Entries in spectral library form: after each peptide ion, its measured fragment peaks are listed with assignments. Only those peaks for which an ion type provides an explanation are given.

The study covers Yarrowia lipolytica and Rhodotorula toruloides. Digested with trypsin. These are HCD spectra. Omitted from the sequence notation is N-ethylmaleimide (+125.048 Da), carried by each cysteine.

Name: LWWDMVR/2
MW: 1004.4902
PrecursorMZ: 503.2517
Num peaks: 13
159.092 7 imm. W
175.119 4 y1
272.176 24 a2
274.188 1 y2
300.171 20 b2
345.161 3 y5-NH3²⁺
405.228 9 y3
438.197 4 y6-NH3²⁺
446.711 4 y6²⁺
520.255 15 y4
689.313 1 y5-NH3
706.334 100 y5
892.412 16 y6
Assignment confidence: near certain, 99%

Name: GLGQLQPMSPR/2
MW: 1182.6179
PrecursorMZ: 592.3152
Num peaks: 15
143.117 22 a2
171.112 16 b2
186.086 17 int(GQ)
228.131 5 b3
242.149 5 int(QL)
272.170 9 y2
299.168 9 int(LGQ)
356.192 12 b4
359.204 7 y3
469.273 6 b5
587.296 100 y5
698.327 12 y6-NH3
715.353 46 y6
828.439 39 y7
1013.512 19 y9
Assignment confidence: near certain, 99%

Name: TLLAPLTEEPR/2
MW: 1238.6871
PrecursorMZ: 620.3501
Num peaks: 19
175.118 4 y1
183.148 8 int(PL-CO)
187.143 50 a2
199.179 3 int(LL-CO)
211.143 8 int(PL)
215.138 56 b2
227.174 3 int(LL)
272.171 16 y2
310.212 4 b3-H2O
328.222 31 b3
384.190 6 y3-NH3
399.259 5 b4
401.213 9 y3
421.223 21 y7²⁺
570.277 3 int(PLTEE)
631.304 12 y5
841.441 100 y7
912.476 35 y8
1025.561 40 y9
Assignment confidence: near certain, 99%

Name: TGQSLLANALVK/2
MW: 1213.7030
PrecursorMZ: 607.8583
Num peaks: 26
129.101 26 y1-H2O
130.085 9 y1-NH3
147.112 21 y1
159.075 40 b2
185.164 17 int(LV-CO)
186.086 9 int(GQ)
201.122 7 int(SL)
213.158 20 int(LV)
216.098 7 int(QS)
246.180 14 y2
287.134 29 b3
299.171 6 int(LAN)
356.154 8 b4-H2O
370.208 7 int(LANA)
374.165 13 b4
459.255 9 a5
469.236 11 b5-H2O
487.250 8 b5
519.818 28 y10-H2O²⁺
544.344 20 y5
598.852 13 precursor-H2O²⁺
600.335 6 b6
615.382 80 y6
728.465 100 y7
841.549 44 y8
928.582 98 y9
Assignment confidence: near certain, 99%